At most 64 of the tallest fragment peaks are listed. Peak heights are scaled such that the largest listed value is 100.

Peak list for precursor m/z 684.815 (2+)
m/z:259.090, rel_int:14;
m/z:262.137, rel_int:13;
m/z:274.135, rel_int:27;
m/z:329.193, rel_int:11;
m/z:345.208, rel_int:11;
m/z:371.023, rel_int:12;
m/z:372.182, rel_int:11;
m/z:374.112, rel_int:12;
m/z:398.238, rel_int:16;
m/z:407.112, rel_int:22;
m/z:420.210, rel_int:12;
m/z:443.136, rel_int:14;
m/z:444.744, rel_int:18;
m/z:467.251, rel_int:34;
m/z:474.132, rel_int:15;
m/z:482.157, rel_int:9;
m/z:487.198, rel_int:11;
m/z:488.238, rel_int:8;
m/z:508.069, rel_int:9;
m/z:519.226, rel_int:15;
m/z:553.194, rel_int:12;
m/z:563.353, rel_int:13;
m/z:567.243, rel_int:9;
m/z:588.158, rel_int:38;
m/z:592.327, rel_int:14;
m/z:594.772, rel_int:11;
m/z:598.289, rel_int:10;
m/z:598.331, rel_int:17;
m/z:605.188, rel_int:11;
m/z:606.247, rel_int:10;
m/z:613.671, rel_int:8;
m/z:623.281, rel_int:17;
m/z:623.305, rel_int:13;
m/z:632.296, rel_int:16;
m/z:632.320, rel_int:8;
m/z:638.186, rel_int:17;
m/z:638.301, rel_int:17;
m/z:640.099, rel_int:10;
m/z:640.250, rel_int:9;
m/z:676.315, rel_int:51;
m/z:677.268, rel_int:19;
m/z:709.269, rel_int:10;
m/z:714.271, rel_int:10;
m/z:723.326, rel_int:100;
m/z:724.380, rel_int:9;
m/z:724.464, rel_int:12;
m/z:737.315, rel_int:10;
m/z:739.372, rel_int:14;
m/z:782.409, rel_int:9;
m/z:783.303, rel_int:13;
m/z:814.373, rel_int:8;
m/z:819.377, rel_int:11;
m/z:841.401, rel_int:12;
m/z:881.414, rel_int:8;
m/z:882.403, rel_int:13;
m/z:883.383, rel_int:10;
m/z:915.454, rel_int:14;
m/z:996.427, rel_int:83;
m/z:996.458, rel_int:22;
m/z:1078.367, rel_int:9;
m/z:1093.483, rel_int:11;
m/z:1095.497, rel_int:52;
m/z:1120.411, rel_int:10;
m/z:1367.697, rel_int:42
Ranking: {"SSVVDGTPC[Carbamidomethyl]HPGR": "90%"}
Calculated mass: 1367.6252 Da | Matched intensity: 32% | Bonds covered: 5 of 12 | Observed mass: 1367.615 Da | Order taken from the database: S1-V3, G6-T7, P8-H10, P11-R13
What each peak is: {"y6": 723.326, "y9": 996.427, "y10": 1095.497, "p-NH3++": 676.315, "b3": 274.135, "y12-H2O++": 632.296, "y3": 329.193, "b5": 488.238, "y8": 881.414}

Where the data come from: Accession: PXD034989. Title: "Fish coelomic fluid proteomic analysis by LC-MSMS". Proteolytic enzyme: trypsin. Instrument = timsTOF Pro.